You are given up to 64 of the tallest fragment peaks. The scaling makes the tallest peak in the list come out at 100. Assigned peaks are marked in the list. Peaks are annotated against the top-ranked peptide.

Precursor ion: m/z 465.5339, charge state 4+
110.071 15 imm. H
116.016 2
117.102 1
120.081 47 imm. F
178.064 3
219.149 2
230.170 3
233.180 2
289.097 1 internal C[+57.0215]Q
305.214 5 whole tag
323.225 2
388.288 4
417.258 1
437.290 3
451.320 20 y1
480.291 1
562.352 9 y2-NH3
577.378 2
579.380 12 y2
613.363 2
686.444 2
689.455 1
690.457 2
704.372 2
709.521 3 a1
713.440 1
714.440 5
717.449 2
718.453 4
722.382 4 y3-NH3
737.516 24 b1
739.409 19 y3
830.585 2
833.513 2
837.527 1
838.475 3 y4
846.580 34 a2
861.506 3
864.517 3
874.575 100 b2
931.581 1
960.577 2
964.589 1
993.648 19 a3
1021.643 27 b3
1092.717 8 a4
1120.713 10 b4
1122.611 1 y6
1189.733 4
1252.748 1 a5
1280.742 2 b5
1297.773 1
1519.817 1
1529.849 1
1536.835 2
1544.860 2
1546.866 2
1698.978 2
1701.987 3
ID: [+304.2071]-K[+304.2071]HFVC[+57.0215]QK[+304.2071]
Chance of being right: 99%
Alternatives: none close
Precursor mass error: -0.2 ppm; Intensity explained: 82%; Organism: Rattus norvegicus

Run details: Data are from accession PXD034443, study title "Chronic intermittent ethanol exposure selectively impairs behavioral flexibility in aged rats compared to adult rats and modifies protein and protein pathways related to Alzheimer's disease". Sampled organism(s): Rattus norvegicus. Conditions of this sample: material: hippocampus; time: aged (70 weeks old at start); tmt mix: ethanol gavage and water gavage rats; fraction: 21. Digest: trypsin. Note that the instrument was Q Exactive HF.